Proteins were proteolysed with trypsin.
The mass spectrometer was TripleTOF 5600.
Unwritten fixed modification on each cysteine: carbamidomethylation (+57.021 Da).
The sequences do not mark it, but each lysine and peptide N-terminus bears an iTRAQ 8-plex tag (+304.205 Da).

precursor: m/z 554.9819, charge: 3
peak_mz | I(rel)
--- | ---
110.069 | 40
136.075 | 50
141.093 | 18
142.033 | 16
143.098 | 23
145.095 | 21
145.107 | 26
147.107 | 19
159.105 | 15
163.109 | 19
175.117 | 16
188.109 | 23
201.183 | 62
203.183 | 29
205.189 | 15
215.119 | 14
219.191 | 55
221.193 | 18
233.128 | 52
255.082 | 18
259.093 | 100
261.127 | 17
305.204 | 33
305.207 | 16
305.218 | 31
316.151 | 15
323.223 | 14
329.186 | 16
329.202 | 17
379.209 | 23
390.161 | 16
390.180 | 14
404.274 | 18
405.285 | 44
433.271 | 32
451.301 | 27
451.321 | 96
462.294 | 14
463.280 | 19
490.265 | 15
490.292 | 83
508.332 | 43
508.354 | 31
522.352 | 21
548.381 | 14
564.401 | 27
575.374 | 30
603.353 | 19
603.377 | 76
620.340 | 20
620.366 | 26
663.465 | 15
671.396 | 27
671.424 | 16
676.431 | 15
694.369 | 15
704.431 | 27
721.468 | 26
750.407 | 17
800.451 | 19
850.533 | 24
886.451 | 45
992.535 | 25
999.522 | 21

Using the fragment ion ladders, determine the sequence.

The precursor at m/z 554.9819, charge 3+, has a neutral mass of 1661.924 Da.

y ions in order from the C-terminus, measured from water plus a proton (19.018):
y1 451.321: +432.303 = K(+304.21)
y2 508.332: +57.011 = G
y3 671.396: +163.064 = Y
y4 800.451: +129.055 = E
Difference between MH+ and the last y ion: 862.48 = a gap, left open

b ladder, starting at 1.007 for a proton, read from the N-terminus:
b1 433.271: +432.264 = Q with the terminal +304.21
b2 490.292: +57.021 = G
b3 603.377: +113.085 = L/I
b(n) 992.535: +389.158 = a gap, left open
From: last b ion; to: whole peptide (MH+ - H2O); difference: 652.39 = a gap, left open

Joining the ladders at b 603.377 and y 800.451: 260.11 = a gap that could be L/I + M(+15.99), or P + Y

Result: QGL<gap 260.11>EYGK, incomplete where a mass is shown. Each L may be isoleucine.

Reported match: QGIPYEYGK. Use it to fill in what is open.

PY accounts for the 260.11 gap (calc. 260.116).
Whole peptide: calculated 1661.924 Da, measured 1661.924.

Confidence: confident, 99%
Fragment ions: 136.075 imm(Y), 433.271 b1, 451.321 y1, 462.294 a2, 490.292 b2, 508.332 y2, 575.374 a3, 603.377 b3, 671.396 y3, 800.451 y4, 992.535 b6